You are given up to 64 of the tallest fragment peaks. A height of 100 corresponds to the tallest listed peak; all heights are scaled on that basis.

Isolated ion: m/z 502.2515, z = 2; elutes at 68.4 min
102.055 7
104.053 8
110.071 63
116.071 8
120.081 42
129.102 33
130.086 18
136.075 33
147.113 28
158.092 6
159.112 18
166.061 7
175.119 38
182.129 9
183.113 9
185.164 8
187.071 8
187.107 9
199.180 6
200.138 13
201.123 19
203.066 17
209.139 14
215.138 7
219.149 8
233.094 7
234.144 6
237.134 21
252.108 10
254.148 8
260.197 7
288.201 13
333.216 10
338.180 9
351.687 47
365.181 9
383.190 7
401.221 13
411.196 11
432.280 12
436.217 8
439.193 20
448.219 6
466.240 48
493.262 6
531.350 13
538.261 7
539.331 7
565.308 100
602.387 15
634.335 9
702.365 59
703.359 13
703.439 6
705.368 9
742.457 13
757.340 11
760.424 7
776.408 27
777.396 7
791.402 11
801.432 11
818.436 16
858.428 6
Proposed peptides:
#1 SDVHVQYR | 0.99
Mass error: +0.2 ppm
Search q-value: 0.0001
Species: Vibrio cholerae
Measured neutral mass: 1002.488 Da
Order not fixed by the main ion series: S1-D2
Peak labels: H immonium at 110.071, Y immonium at 136.075, y1-NH3 at 158.092, y1 at 175.119, b2 at 203.066, internal-VH-CO at 209.139, internal-VH at 237.134, y2 at 338.180, y5++ at 351.687, y6++ at 401.221, a4 at 411.196, b4 at 439.193, y3 at 466.240, b5 at 538.261, y4 at 565.308, y5 at 702.365, y6 at 801.432

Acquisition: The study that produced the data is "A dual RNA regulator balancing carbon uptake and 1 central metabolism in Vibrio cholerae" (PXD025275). This one is from Vibrio cholerae O1 biovar El Tor str. N16961. Conditions of this sample: material: cell lysate immunoprecipitate; genotype: wild type with empty vector control; treatment: anti-FLAG pull-down; medium: LB; time: mid-log phase. The peptides come from proteins digested with trypsin. The mass spectrometer used was Q Exactive Plus, with HCD as the fragmentation method.